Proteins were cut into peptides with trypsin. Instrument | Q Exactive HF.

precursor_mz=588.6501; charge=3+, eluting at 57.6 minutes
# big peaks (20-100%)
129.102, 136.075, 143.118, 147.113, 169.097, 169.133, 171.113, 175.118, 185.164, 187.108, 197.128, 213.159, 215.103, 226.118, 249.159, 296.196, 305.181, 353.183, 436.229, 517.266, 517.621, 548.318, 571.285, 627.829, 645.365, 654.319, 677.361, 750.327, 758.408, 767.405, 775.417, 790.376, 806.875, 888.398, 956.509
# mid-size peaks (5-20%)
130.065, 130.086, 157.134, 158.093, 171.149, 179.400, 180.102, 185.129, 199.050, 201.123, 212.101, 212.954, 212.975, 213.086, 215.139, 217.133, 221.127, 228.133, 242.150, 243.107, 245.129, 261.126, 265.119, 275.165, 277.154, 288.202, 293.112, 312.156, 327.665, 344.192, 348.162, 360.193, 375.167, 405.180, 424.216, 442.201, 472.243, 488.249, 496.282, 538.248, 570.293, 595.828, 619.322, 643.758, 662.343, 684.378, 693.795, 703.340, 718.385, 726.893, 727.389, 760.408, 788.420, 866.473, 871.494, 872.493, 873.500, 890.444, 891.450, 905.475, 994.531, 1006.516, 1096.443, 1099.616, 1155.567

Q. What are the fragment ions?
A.
| m/z | ion |
|---|---|
| 147.113 | y1 +K |
| 305.181 | y3 +GT |
| 517.266 | y5 +PD |
| 654.319 | y6 +H |
| 327.665 | y6++ |
| 767.405 | y7 +I |
| 866.473 | y8 +V |
| 994.531 | y9 +Q |
| 571.285 | y10++ +M[+15.9949] |
| 627.829 | y11++ +I |
| 677.361 | y12++ +V |
| 726.893 | y13++ +V |
| 775.417 | y14++ +P |
| 215.103 | b2 +VD |
| 312.156 | b3 +P |
| 129.102 | y1-H2O |
| 130.086 | y1-NH3 |
| 595.828 | y11-CH4SO++ |
| 619.322 | y11-NH3++ |
| 645.365 | y12-CH4SO++ |
| 718.385 | y13-NH3++ |
| 187.108 | a2 |
| 296.196 | int. PVV |
| 360.193 | int. VIM[+15.9949] |
| 375.167 | int. M[+15.9949]QV |
| 684.378 | int. PVVIM[+15.9949]Q |
| 727.389 | y13++ M+1 |

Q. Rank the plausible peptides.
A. VDPVVIM[+15.9949]QVIHPDGTK, probability 99%

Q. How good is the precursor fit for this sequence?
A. By calculation the m/z is 588.6502, which means an error of -0.2 ppm.

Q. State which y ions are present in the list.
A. y1, y3, y5, y6, y7, y8, y9, y10, y11, y12, y13 and y14.